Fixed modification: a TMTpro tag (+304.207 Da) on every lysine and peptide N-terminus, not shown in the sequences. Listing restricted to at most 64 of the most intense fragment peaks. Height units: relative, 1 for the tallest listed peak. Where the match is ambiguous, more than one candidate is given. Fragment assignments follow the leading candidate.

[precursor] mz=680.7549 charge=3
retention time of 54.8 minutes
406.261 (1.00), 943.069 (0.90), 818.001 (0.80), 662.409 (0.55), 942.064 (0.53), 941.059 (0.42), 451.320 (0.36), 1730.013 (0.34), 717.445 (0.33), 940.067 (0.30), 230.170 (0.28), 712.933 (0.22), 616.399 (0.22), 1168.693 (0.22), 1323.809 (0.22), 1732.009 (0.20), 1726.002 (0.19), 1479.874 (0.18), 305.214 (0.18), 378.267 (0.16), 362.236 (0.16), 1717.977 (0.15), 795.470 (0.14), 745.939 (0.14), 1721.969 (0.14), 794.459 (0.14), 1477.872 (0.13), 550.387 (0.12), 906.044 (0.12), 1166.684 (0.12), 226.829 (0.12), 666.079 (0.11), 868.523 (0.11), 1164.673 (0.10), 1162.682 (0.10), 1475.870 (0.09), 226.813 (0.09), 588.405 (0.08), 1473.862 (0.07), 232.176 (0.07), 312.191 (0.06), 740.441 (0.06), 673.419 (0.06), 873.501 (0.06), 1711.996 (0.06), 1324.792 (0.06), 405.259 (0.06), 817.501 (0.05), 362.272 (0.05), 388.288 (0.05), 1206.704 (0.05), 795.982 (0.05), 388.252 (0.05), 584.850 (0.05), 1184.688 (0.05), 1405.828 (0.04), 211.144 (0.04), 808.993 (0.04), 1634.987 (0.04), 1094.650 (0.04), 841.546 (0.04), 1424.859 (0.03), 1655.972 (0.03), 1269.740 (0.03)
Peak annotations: 451.320 is y(1) +K | 550.387 is y(2) +V | 794.459 is y(4) +DE | 1323.809 is y(6) +PK | 662.409 is y(6)++ | 1424.859 is y(7) +T | 712.933 is y(7)++ | 1634.987 is y(9) +PL | 818.001 is y(9)++ | 406.261 is b(1) +T | 616.399 is b(3) +PL | 717.445 is b(4) +T | 745.939 is b(8)++ | 795.470 is b(9)++ +V | 808.993 is y(9)-H2O++ | 378.267 is a(1) | 588.405 is a(3) | 211.144 is int. PL | 312.191 is int. PLT | 841.546 is int. PLTPK | 873.501 is int. PKDEV | 305.214 is cleaved tag
Candidate: TPLTPKDEVK [confident, 99%]
Elemental formula: C74[13C]21H161N15[15N]6O26
Calculated mass: 2039.2448 Da
Error: -1.0 ppm
Intensity explained: 45%
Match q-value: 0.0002
Neutral mass: 2039.243 Da

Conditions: Peptides were generated by digestion with trypsin. MS/MS acquired on Orbitrap Fusion Lumos.